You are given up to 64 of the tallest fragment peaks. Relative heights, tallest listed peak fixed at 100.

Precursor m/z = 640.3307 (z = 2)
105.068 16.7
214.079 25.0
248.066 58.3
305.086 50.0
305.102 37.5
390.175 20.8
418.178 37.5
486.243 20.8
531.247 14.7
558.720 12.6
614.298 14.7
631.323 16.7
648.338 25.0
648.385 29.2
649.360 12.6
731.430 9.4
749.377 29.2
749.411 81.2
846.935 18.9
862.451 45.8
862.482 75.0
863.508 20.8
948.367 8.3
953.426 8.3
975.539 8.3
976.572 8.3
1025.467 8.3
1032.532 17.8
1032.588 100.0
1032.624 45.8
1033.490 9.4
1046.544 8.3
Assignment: SC(cam)GLLTGETLTK
Certainty: good, 90%
PTMs: carbamidomethylation on C2
Precursor mass error: -1.6 ppm
Share of listed intensity explained: 52%
Backbone bonds with an ion: 4 of 11
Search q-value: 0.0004
Species: Fasciola hepatica
Observed mass: 1278.647 Da
Residues the ladder does not order: S1-C2, T6-K12
Peak identities:
248.07,b(2)
305.09,b(3)
390.18,a(4)
418.18,b(4)
531.25,b(5)
614.30,b(6)-H2O
631.32,prec-H2O^2+
749.41,y(7)
862.48,y(8)
1032.59,y(10)

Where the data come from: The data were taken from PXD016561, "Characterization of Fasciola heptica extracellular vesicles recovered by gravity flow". The sample was obtained from Fasciola hepatica. The sample: material: extracellular vesicles from excretory-secretory products; time: adult stage, 5 h culture; extract: gravity flow dialysis isolation. Protease used: trypsin.